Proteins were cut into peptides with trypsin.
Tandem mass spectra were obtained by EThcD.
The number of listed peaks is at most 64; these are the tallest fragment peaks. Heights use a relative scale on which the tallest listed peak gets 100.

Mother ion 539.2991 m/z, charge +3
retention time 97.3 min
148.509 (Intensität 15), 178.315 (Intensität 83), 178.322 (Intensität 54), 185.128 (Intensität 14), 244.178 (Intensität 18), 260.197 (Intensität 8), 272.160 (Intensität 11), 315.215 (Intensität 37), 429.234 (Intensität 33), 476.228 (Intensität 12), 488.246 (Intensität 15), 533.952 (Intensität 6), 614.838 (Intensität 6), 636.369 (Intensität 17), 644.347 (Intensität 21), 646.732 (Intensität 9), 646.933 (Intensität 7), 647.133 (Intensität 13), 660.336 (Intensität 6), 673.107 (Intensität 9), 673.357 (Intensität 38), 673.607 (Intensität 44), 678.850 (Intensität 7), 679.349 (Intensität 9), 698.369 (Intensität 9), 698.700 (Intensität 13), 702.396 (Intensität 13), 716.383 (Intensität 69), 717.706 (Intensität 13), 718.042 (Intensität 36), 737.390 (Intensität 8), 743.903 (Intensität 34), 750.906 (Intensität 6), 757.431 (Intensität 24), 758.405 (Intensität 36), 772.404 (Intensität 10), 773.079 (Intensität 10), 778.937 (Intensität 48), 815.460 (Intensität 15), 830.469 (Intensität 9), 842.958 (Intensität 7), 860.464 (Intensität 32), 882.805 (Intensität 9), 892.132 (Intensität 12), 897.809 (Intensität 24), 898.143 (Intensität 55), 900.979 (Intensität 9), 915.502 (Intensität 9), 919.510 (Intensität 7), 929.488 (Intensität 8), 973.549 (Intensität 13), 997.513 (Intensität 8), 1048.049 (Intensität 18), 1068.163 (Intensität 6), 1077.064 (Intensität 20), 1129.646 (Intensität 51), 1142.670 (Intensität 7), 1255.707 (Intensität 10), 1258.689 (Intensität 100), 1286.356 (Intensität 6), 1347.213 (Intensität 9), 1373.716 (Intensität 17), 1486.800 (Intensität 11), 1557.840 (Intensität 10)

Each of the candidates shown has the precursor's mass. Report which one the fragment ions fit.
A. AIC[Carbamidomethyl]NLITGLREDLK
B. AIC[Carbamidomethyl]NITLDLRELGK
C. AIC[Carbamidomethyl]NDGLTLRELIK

Which one? A, AIC[Carbamidomethyl]NLITGLREDLK. b, y, c and z ions matched to peaks: 21 for A, 8 for B and 11 for C.

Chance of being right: 99%
Fragment matches: y(2) = 260.197, y(7) = 830.469, y(11)++ = 636.369, y(12)++ = 716.383, z(2) = 244.178, z(4) = 488.246, z(5) = 644.347, z(6) = 757.431, z(8) = 915.502, z(11) = 1255.707, b(2) = 185.128, b(12)++ = 678.850, c(4) = 476.228, c(6) = 702.396, c(8) = 860.464, c(9) = 973.549, c(10) = 1129.646, c(11) = 1258.689, c(12) = 1373.716, c(13) = 1486.800, c(13)++ = 743.903, z(7)+H = 815.460, z(10)+H = 1142.670, internal ITG = 272.160, b(12)++ 13C = 679.349